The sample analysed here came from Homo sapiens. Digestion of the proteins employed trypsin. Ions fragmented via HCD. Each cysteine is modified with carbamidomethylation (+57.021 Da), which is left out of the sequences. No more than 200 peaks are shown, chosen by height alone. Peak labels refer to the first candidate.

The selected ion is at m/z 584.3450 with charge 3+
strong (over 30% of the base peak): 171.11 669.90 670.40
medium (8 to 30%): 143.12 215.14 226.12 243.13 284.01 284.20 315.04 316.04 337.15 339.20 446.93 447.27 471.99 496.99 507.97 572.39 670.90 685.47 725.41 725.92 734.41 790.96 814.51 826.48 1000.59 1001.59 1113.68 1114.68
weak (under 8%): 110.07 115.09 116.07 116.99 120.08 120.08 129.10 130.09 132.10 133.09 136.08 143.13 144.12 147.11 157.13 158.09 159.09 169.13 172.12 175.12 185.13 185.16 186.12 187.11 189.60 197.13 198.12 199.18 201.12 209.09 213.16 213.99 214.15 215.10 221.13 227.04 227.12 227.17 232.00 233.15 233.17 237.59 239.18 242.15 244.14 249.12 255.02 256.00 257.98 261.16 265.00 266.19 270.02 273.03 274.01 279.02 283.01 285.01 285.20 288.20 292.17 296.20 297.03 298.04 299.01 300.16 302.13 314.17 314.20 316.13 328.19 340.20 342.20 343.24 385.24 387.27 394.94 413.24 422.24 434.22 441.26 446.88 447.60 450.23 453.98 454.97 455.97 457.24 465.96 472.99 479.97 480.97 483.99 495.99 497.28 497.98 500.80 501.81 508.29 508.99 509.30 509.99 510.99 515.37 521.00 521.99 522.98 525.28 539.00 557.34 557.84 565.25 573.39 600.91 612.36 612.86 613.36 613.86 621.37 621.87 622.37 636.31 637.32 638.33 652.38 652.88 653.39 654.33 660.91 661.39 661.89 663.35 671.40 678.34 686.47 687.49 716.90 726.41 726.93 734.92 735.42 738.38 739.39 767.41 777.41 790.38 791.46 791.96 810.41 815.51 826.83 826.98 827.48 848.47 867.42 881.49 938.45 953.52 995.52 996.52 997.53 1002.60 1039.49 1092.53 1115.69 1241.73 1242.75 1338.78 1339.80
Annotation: 175.12 [y1], 288.20 [y2], 387.27 [y3], 515.37 [y4], 572.39 [y5], 685.47 [y6], 343.24 [y6++], 814.51 [y7], 1000.59 [y8], 500.80 [y8++], 1113.68 [y9], 557.34 [y9++], 1241.73 [y10], 621.37 [y10++], 1338.78 [y11], 669.90 [y11++], 734.41 [y12++], 790.96 [y13++], 826.48 [y14++], 171.11 [b2], 284.20 [b3], 413.24 [b4], 158.09 [y1-NH3], 612.36 [y10-H2O++], 612.86 [y10-NH3++], 661.39 [y11-NH3++], 725.41 [y12-H2O++], 266.19 [b3-H2O], 143.12 [a2], 385.24 [a4], 157.13 [int(AL-CO)], 185.13 [int(AL)], 185.16 [int(VL-CO)], 186.12 [int(GK)], 198.12 [int(PQ-CO)], 213.16 [int(VL)], 214.15 [int(QL-CO)], 215.14 [int(LE-CO)], 226.12 [int(PQ)], 242.15 [int(QL)], 243.13 [int(LE)], 314.17 [int(ALE)], 316.13 [int(WE)], 339.20 [int(PQL)], 525.28 [int(PQLW)], 654.33 [int(PQLWE)], 159.09 [Imm-W], 144.12 [a2 isotope], 172.12 [b2 isotope], 227.12 [int(PQ) isotope], 244.14 [int(LE) isotope], 285.20 [b3 isotope], 340.20 [int(PQL) isotope], 557.84 [y9++ isotope], 573.39 [y5 isotope], 613.36 [y10-NH3++ isotope], 613.86 [y10-NH3++ 2nd isotope], 621.87 [y10++ isotope], 622.37 [y10++ 2nd isotope], 661.89 [y11-NH3++ isotope], 670.40 [y11++ isotope], 670.90 [y11++ 2nd isotope], 671.40 [y11++ 3rd isotope], 686.47 [y6 isotope], 725.92 [y12-H2O++ isotope], 734.92 [y12++ isotope], 735.42 [y12++ 2nd isotope], 791.46 [y13++ isotope], 791.96 [y13++ 2nd isotope], 815.51 [y7 isotope], 826.98 [y14++ isotope], 827.48 [y14++ 2nd isotope], 1001.59 [y8 isotope], 1002.60 [y8 2nd isotope], 1114.68 [y9 isotope], 1115.69 [y9 2nd isotope], 1339.80 [y11 isotope]
Putative IDs: {"VALEPQLWELGKVLR": "99%"}
Monoisotopic mass: 1750.0141 Da
Precursor error: -0.6 ppm
Share of listed intensity explained: 66%
Backbone bonds with an ion: 14 of 14
Species: Homo sapiens
Residues the ladder does not order: none